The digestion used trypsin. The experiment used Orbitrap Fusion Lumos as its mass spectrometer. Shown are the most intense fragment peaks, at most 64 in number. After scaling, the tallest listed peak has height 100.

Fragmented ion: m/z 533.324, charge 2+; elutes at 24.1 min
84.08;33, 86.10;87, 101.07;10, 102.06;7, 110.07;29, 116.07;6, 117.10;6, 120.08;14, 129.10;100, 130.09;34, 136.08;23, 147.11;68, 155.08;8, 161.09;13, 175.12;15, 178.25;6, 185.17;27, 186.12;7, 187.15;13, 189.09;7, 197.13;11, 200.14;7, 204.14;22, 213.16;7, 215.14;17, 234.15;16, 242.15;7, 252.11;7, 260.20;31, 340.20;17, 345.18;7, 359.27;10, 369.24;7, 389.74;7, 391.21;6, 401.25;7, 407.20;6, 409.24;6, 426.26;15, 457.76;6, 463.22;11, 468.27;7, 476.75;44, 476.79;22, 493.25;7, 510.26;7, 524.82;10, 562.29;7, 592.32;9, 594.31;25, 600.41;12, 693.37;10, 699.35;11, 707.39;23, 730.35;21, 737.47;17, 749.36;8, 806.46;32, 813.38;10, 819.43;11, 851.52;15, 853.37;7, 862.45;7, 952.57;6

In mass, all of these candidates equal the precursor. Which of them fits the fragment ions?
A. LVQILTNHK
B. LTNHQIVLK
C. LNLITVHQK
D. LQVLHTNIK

Choice B (LTNHQIVLK). Count the b and y ions that match: 4 for A, 14 for B, 3 for C and 6 for D.

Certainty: 99%
Ions assigned:
mz,ion
84.08,immonium K-NH3
86.10,immonium L/I
101.07,immonium Q
110.07,immonium H
129.10,y1-H2O
130.09,y1-NH3
147.11,y1
185.17,int(IV-CO)
187.15,a2
197.13,b2-H2O
213.16,int(IV)
215.14,b2
242.15,int(QI)
252.11,int(NH)
260.20,y2
359.27,y3
369.24,y6++
426.26,y7++
468.27,y8-NH3++
476.79,y8++
493.25,int(NHQI)
594.31,b5
600.41,y5
707.39,b6
737.47,y6
806.46,b7
851.52,y7
952.57,y8
Apparently also in the isolation window: LPGVHVGSDGK (2+), giving y2 204.14, y5 463.22, y6 562.29, y7 699.35, b9 862.45